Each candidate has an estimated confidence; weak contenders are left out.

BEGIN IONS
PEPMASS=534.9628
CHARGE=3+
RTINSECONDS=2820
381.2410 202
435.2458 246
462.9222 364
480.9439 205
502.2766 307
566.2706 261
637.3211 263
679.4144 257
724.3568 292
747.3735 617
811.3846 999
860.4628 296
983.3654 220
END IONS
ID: ANPVALLLSSAMM[Oxidation]LR
ID confidence: 0.65
Alternative assignments: ANPVALLLSSAM[Oxidation]MLR (prob. 0.20)
Positional isomers that this scan does not fully resolve.
Ion assignments for the leading candidate: [(435.25, "y3"), (566.27, "y4"), (637.32, "y5"), (679.41, "b7"), (724.36, "y6"), (811.38, "y7")]

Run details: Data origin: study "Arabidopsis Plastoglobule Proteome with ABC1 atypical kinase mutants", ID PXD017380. The sample was taken from Arabidopsis thaliana. Recorded for this sample: strain: Col-0; time: 2.5 weeks growth; medium: soil, 16 hour photoperiod. Peptides were produced with trypsin as the protease. Analysis was carried out on Q Exactive.